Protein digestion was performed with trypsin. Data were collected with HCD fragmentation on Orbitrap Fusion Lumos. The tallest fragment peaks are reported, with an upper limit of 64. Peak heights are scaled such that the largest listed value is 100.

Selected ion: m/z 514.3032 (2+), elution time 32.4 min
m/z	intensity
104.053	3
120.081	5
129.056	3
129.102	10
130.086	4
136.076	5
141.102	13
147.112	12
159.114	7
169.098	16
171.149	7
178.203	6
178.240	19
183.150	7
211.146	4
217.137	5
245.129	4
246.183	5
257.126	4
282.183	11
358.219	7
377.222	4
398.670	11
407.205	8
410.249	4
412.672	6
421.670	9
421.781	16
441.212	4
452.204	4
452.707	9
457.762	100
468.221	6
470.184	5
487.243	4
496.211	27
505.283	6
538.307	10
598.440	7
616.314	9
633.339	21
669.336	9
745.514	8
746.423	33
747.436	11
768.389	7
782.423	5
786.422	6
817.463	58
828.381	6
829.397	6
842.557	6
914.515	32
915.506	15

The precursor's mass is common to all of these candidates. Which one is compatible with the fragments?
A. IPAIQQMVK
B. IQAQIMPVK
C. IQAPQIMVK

Selected: A, IPAIQQMVK.

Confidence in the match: high
Fragment assignments:
104.053  imm. M
129.102  y1-H2O
130.086  y1-NH3
141.102  internal PA-CO
147.112  y1
169.098  internal PA
183.150  a2
211.146  b2
246.183  y2
257.126  internal QQ
282.183  b3
377.222  y3
457.762  y8 2+
505.283  y4
616.314  y5-NH3
633.339  y5
746.423  y6
782.423  b7
817.463  y7
914.515  y8